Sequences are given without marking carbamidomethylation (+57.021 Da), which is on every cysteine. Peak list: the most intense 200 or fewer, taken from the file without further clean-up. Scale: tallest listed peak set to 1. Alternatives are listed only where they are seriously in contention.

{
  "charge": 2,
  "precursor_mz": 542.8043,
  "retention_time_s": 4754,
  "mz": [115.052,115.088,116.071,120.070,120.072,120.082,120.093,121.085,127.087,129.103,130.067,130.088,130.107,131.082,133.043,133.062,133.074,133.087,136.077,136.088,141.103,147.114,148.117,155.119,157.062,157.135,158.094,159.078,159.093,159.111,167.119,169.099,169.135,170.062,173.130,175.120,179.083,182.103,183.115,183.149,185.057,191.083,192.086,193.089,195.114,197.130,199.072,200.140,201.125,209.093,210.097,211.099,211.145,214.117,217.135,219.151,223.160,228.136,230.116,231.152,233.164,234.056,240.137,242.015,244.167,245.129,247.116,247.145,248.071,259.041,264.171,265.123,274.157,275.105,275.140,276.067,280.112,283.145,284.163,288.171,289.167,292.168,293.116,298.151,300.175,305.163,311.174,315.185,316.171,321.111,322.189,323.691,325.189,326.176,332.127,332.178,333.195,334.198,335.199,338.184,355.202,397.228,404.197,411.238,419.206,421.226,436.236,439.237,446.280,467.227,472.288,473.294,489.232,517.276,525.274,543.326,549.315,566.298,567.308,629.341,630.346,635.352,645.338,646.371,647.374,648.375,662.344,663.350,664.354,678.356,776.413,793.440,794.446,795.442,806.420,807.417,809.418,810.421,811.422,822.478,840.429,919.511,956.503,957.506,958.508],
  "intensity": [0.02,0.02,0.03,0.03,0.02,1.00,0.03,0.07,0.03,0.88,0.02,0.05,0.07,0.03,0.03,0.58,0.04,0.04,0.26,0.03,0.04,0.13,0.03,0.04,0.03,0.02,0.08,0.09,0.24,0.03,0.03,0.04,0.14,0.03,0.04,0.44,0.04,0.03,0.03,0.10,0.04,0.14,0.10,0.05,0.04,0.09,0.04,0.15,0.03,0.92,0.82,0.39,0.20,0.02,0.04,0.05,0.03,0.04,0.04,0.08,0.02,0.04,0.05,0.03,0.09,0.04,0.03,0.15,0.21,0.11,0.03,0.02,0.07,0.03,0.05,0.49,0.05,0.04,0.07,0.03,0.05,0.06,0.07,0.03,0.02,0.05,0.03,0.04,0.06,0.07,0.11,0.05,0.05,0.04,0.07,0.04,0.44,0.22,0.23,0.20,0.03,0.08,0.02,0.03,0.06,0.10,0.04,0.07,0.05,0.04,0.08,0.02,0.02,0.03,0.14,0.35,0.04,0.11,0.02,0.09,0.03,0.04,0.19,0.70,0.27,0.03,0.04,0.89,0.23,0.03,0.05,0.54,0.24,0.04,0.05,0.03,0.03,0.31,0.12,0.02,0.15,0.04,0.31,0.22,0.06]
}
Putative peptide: KYFPLNFR - high
Theoretical neutral mass: 1083.5866 Da
Mass error: +6.9 ppm
Explained intensity: 30%
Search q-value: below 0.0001
Measured neutral mass: 1083.594 Da
Peaks accounted for: 120.082: immonium F; 646.371: y5+; 793.440: y6+; 175.120: y1+; 956.503: y7+; 647.374: y5+ 13C; 136.077: immonium Y; 794.446: y6+ 13C; 957.506: y7+ 13C; 322.189: y2+; 421.226: b3-H2O+; 629.341: y5-NH3+; 158.094: y1-NH3+; 397.228: y6++; 439.237: b3+; 274.157: b2-H2O+; 121.085: immonium F 13C; 292.168: b2+; 958.508: y7+ 13C2; 419.206: y3-NH3+; 776.413: y6-NH3+; 305.163: y2-NH3+; 323.691: y5++; 275.140: b2-NH3+; 325.189: b5++; 436.236: y3+; 795.442: y6+ 13C2; 549.315: y4+; 264.171: a2+; 630.346: y5-NH3+ 13C; 648.375: y5+ 13C2; 411.238: a3+

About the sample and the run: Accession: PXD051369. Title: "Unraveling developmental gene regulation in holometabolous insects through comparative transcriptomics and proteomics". Organism: Bombyx mori. Recorded for this sample: material: whole animal; time: egg, freshly laid (white); stage: egg. Enzyme: trypsin. Setup: Orbitrap Exploris 480, HCD.